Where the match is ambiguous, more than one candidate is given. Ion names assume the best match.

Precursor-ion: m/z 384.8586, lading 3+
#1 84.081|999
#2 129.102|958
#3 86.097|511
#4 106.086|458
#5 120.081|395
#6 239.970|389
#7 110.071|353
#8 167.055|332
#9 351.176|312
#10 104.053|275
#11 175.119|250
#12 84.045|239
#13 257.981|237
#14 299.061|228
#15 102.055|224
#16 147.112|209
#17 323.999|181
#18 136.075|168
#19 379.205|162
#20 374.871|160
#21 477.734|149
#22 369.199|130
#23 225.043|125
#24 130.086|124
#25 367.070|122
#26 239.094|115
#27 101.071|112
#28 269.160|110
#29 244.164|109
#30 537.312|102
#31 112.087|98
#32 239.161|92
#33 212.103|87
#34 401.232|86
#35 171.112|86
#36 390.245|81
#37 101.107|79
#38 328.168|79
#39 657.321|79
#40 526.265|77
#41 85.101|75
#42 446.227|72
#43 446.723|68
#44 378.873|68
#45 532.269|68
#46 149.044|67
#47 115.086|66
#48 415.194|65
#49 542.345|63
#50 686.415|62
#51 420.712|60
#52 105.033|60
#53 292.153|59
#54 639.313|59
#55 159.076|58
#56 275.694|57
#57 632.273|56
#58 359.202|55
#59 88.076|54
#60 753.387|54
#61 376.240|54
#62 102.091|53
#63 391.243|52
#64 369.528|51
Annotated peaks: {"y1 +K": 147.112, "y3 +SR": 390.245, "y4 +F": 537.312, "y4++": 269.160, "y6 +SE": 753.387, "y7++ +S": 420.712, "y8++ +N": 477.734, "y9++ +P": 526.265, "y9+++": 351.176, "y1-H2O": 129.102, "y1-NH3": 130.086, "a2": 171.112, "immonium E-H2O": 84.045, "immonium K-NH3": 84.081, "immonium K": 101.107, "immonium E": 102.055, "immonium R-NH3": 112.087, "immonium F": 120.081}
Leading candidate: TPNSSEFSRK
Estimated probability: 0.90
Runners-up: none
Mods: none
Molecular formula: C48H77N15O18
Error: -2.7 ppm
Intensity explained: 41%
Bonds covered: 7 of 9
Organism: Homo sapiens
Precursor neutral mass: 1151.554 Da
Residues whose order the peaks leave open: S5-E6, S8-R9

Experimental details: Organisms in this study: Homo sapiens and Mus musculus. Enzyme used for proteolysis: trypsin. Acquisition was done on Q Exactive.